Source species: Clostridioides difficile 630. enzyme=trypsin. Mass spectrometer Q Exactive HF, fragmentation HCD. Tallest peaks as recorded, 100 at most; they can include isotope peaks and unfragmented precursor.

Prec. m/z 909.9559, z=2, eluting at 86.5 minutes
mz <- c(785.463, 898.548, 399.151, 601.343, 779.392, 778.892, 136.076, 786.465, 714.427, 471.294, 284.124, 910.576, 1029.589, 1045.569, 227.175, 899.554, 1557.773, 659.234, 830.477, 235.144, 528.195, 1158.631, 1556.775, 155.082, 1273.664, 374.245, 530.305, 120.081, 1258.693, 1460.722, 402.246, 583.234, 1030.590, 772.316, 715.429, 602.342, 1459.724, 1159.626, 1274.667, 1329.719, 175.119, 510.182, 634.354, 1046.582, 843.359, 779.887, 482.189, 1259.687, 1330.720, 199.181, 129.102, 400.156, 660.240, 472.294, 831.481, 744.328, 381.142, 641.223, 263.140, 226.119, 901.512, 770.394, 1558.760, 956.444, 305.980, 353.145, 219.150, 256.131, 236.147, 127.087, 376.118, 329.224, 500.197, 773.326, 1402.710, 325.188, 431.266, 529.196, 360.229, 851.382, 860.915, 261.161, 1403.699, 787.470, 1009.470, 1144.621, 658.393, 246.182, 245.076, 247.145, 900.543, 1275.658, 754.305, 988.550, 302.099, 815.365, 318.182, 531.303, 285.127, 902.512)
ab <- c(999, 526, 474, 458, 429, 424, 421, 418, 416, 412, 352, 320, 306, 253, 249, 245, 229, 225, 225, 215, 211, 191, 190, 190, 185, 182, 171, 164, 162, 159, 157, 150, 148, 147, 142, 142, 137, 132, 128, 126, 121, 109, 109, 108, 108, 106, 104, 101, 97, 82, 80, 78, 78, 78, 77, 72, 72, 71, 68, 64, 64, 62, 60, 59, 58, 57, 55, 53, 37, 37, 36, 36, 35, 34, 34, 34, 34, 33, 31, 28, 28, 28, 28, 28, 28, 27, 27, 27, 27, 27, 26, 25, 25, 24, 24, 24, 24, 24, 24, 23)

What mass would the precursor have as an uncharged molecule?
(m/z − 1.00728) × 2 = 1817.897 Da.

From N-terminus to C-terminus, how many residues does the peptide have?
Peptide length = 17 residues.

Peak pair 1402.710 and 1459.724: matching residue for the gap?
Subtraction gives 57.014, which matches the residue mass of glycine (G) (57.021).

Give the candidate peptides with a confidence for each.
#1 VYPGEDEMIALAQGGLR 0.99

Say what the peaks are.
175.119  y1+
402.246  y4+
530.305  y5+
601.343  y6+
714.427  y7+
785.463  y8+
898.548  y9+
1029.589  y10+
1158.631  y11+
1273.664  y12+
1402.710  y13+
1459.724  y14+
1556.775  y15+
778.892  y15++
263.140  b2+
772.316  b7-H2O+
235.144  a2+
127.087  PG-CO internal
155.082  PG internal
245.076  ED internal
284.124  PGE internal
302.099  GED internal
376.118  DEM internal
399.151  PGED internal
528.195  PGEDE internal
659.234  PGEDEM internal
136.076  immonium Y
236.147  a2+ isotope
285.127  PGE internal isotope
400.156  PGED internal isotope
529.196  PGEDE internal isotope
602.342  y6+ isotope
660.240  PGEDEM internal isotope
715.429  y7+ isotope
773.326  b7-H2O+ isotope
779.392  y15++ isotope
779.887  y15++ 2nd isotope
786.465  y8+ isotope
787.470  y8+ 2nd isotope
899.554  y9+ isotope
1030.590  y10+ isotope
1159.626  y11+ isotope
1274.667  y12+ isotope
1460.722  y14+ isotope
1557.773  y15+ isotope

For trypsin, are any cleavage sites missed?
Missed cleavages: none.

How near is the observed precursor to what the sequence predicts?
Theoretical m/z = 909.9564, thus error = -0.5 ppm.

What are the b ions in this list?
b2.

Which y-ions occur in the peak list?
y1, y4, y5, y6, y7, y8, y9, y10, y11, y12, y13, y14 and y15.